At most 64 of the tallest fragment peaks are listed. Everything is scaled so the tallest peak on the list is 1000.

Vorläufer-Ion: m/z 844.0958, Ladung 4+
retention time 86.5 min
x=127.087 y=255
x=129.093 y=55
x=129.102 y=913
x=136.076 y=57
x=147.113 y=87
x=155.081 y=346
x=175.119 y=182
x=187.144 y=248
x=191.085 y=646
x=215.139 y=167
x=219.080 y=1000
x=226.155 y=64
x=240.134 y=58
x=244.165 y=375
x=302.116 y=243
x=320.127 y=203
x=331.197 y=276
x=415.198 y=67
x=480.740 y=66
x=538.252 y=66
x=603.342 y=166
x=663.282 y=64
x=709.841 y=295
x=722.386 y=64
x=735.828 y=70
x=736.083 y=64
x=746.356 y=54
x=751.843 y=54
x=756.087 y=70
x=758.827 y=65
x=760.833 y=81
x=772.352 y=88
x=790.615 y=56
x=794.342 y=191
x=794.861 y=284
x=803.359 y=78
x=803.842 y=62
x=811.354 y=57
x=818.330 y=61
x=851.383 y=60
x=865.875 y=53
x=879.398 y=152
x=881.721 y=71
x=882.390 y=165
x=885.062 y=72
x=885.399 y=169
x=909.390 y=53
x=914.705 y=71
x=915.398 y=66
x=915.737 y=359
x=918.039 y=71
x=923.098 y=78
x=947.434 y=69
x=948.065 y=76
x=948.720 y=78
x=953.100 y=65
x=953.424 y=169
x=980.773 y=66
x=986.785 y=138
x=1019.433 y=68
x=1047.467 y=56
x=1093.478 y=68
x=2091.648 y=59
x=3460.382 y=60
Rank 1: M(ox)ATLTS(ph)GGEKPNKDLES(ph)C(cam)SDDDNQGSKSPK isolated at M+1, 0.40; or M(ox)ATLTS(ph)GGEKPNKDLESC(cam)S(ph)DDDNQGSKSPK isolated at M+1, 0.20; or M(ox)ATLT(ph)SGGEKPNKDLES(ph)C(cam)SDDDNQGSKSPK isolated at M+1, 0.15; or M(ox)ATLT(ph)SGGEKPNKDLESC(cam)S(ph)DDDNQGSKSPK isolated at M+1, 0.05
The fragments leave the site open.
From protein: G patch domain-containing protein 4 (GPATCH4, Q5T3I0) | Location: 112-141 | Taxon: Homo sapiens
Fragment assignments under the best match:
  147.113 y1+
  244.165 y2+
  331.197 y3+
  603.342 y6+
  480.740 y9++
  538.252 y10++
  219.080 b2+
  320.127 b3+
  129.102 y1-H2O+
  226.155 y2-H2O+
  818.330 y15-H3PO4++
  155.081 b2-CH4SO+
  302.116 b3-H2O+
  415.198 b4-H2O+
  191.085 a2+

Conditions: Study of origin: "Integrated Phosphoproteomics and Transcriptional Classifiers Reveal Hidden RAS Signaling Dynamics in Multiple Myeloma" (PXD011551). In terms of species, the sample is from Homo sapiens. Sample details: health: multiple myeloma; strain: AMO-1; extract: phosphopeptide enrichment (Fe3+-IMAC). The sample was digested using trypsin. Run on Q Exactive Plus, fragmented with HCD.